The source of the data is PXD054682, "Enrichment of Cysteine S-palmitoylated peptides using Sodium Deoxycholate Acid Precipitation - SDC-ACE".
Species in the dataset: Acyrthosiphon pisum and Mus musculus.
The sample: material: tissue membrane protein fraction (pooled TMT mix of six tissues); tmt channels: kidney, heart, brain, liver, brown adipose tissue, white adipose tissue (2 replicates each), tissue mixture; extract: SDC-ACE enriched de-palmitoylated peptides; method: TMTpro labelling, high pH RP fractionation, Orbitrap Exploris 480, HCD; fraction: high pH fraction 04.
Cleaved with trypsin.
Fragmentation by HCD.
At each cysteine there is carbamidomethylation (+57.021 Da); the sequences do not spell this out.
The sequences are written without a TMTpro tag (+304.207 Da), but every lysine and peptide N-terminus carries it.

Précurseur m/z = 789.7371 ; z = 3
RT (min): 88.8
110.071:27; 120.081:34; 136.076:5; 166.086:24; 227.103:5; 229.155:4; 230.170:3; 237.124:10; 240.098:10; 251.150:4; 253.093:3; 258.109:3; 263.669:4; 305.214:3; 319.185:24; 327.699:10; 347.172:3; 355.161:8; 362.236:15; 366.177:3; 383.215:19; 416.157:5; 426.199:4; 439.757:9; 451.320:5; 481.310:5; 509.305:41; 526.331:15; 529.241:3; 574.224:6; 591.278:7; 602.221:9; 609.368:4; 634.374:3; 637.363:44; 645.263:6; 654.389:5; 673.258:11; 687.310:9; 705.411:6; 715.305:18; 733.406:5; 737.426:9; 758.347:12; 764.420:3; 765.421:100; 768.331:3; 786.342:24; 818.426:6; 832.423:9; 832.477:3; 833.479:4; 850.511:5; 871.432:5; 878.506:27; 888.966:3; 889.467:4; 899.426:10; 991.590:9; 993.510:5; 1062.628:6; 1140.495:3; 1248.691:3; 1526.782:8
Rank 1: GFQQILAGEYDHLPEQAF
Confidence: almost certain, 99%
Close rivals: none
Modifications: only the fixed ones; Monoisotopic mass: 2366.1868 Da; Cleavages seen: 13 of 17; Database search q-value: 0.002; Protein match: ATP synthase F(1) complex catalytic subunit beta, mitochondrial (Atp5f1b, P56480); Residues the ladder does not order: G8-E9, Y10-D11, P14-Q16
Assigned peaks: 110.071 [H immonium] | 120.081 [F immonium] | 136.076 [Y immonium] | 166.086 [y1] | 227.103 [internal-PE] | 237.124 [y2] | 240.098 [internal-EQ-18] | 251.150 [internal-HL] | 253.093 [internal-DH] | 258.109 [internal-EQ] | 305.214 [intact tag] | 347.172 [y3-18] | 355.161 [internal-PEQ] | 362.236 [b1] | 366.177 [internal-DHL] | 416.157 [internal-YDH] | 426.199 [internal-PEQA] | 481.310 [a2] | 509.305 [b2] | 529.241 [internal-YDHL] | 591.278 [y5] | 609.368 [a3] | 637.363 [b3] | 737.426 [a4] | 765.421 [b4] | 832.423 [b12(2+)] | 850.511 [a5] | 878.506 [b5] | 888.966 [b13(2+)] | 889.467 [b13(2+) 13C] | 991.590 [b6] | 993.510 [b15-17(2+)] | 1062.628 [b7] | 1248.691 [b9] | 1526.782 [b11]